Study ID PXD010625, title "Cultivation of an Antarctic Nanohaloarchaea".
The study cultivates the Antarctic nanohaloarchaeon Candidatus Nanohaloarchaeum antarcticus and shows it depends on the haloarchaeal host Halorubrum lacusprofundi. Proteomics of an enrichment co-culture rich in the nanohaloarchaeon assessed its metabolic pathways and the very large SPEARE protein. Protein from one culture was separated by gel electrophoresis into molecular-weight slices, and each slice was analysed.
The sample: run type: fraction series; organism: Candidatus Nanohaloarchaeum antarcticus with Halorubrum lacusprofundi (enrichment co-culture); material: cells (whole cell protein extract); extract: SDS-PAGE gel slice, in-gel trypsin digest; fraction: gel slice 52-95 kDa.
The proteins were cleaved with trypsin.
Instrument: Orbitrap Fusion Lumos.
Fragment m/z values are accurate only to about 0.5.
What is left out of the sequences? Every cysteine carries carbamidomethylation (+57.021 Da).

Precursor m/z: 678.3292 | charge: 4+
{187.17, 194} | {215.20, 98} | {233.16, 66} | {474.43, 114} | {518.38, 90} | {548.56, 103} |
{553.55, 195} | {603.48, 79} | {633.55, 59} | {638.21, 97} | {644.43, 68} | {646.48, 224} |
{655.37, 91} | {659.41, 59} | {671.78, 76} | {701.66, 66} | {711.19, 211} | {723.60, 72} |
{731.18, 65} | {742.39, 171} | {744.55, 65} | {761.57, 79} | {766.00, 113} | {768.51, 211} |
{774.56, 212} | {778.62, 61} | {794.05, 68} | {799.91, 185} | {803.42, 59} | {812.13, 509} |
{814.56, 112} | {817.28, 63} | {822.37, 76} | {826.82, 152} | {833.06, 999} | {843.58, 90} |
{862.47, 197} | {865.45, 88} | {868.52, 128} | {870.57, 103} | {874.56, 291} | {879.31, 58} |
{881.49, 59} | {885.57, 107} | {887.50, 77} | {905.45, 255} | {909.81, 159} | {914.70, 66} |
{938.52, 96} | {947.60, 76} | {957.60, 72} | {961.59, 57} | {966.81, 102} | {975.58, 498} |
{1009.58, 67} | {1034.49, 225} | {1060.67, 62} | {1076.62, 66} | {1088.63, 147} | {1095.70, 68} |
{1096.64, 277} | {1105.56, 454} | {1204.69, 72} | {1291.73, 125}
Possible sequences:
  TLVYRGDGLLSDESVAEYSHDVER | 0.99
PTMs: none
Calculated mass: 2709.2882 Da
Precursor error: -0.2 ppm
Explained intensity: 60%
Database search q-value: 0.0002
Neutral mass: 2709.288 Da
Residues the ladder does not order: Y4-R5, G6-G8, D21-R24
Peak identities: 187.17 = a2+ | 215.20 = b2+ | 474.43 = y12+++ | 518.38 = y4+ | 553.55 = y9++ | 633.55 = b5+ | 655.37 = y5+ | 711.19 = y12++ | 742.39 = y6+ | 768.51 = y13++ | 799.91 = y21+++ | 812.13 = y14++ | 833.06 = y22+++ | 862.47 = b8+ | 868.52 = y15++ | 870.57 = y23+++ | 887.50 = y7-H2O+ | 905.45 = y7+ | 947.60 = a9+ | 957.60 = b9-H2O+ | 975.58 = b9+ | 1034.49 = y8+ | 1060.67 = a10+ | 1088.63 = b10+ | 1105.56 = y9+ | 1204.69 = y10+ | 1291.73 = y11+